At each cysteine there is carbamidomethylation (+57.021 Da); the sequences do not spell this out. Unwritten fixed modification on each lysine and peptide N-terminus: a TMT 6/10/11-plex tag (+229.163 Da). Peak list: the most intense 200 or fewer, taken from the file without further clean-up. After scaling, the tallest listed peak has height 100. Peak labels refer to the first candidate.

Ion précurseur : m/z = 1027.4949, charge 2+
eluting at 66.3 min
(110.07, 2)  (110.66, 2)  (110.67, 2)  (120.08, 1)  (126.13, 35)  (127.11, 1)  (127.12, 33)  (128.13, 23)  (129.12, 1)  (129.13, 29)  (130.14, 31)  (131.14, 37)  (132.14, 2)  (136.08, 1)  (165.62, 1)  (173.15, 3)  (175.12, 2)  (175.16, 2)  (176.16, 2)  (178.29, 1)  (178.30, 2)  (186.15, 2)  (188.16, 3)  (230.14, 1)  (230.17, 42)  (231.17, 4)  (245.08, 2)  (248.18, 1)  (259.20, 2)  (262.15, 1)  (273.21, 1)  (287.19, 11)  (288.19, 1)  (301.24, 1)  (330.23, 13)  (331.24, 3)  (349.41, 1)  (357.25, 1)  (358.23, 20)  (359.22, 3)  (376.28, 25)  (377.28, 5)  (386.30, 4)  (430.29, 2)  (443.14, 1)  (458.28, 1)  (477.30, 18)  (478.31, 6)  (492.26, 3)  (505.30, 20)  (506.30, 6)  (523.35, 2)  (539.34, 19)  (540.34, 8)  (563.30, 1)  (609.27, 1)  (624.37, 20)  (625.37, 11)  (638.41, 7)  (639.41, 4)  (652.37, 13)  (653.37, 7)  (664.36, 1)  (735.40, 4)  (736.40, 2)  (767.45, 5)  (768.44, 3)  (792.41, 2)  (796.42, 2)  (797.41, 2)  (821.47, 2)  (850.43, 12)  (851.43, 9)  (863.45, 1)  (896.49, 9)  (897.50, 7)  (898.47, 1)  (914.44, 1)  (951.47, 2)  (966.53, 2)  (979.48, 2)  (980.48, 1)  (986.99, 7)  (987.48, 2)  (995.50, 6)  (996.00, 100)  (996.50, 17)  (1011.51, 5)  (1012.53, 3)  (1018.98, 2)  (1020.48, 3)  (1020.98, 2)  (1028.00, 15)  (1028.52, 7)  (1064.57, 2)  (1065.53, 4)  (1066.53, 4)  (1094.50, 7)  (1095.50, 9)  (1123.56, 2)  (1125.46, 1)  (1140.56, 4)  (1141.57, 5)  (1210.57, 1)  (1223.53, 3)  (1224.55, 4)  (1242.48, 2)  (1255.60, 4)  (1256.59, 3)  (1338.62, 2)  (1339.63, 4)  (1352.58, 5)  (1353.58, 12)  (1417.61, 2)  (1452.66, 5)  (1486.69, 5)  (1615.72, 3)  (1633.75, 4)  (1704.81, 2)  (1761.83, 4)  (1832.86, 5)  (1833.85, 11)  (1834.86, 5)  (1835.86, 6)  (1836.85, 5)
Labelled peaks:
376.28  y1
539.34  y2
638.41  y3
767.45  y4
896.49  y5
1011.51  y6
1140.56  y7
1255.60  y8
287.19  b1
358.23  b2
505.30  b3
652.37  b4
914.44  b6
1338.62  y9-CH4SO
735.40  b5-CH4SO
850.43  b6-CH4SO
979.48  b7-CH4SO
1094.50  b8-CH4SO
1223.53  b9-CH4SO
1352.58  b10-CH4SO
259.20  a1
330.23  a2
477.30  a3
624.37  a4
995.50  p-CH4SO 2+
1018.98  p-NH3 2+
120.08  imm F
136.08  imm Y
230.17  whole tag
126.13  tag reporter
127.12  tag reporter
128.13  tag reporter
129.13  tag reporter
130.14  tag reporter
131.14  tag reporter
132.14  tag reporter M+1
231.17  whole tag M+1
288.19  b1 M+1
331.24  a2 M+1
377.28  y1 M+1
478.31  a3 M+1
506.30  b3 M+1
540.34  y2 M+1
625.37  a4 M+1
639.41  y3 M+1
653.37  b4 M+1
736.40  b5-CH4SO M+1
851.43  b6-CH4SO M+1
897.50  y5 M+1
980.48  b7-CH4SO M+1
1095.50  b8-CH4SO M+1
1141.57  y7 M+1
1224.55  b9-CH4SO M+1
1256.59  y8 M+1
Best hit: GAFFM(ox)DEDEEVYK 99%
Theoretical neutral mass: 2052.9756 Da | Error: -0.2 ppm | Explained intensity: 64% | Order not shown by the fragments: none

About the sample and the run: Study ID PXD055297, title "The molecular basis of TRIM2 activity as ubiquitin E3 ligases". The study's record names Homo sapiens and Mus musculus. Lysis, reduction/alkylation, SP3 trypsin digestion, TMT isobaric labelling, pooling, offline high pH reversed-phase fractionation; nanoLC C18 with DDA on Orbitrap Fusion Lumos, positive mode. Experimental condition: method: TMT isobaric labelling, high pH reversed-phase fractionation, nanoLC-MS/MS DDA; fraction: fraction 10. Digestion of the proteins employed trypsin. Fragmented using HCD.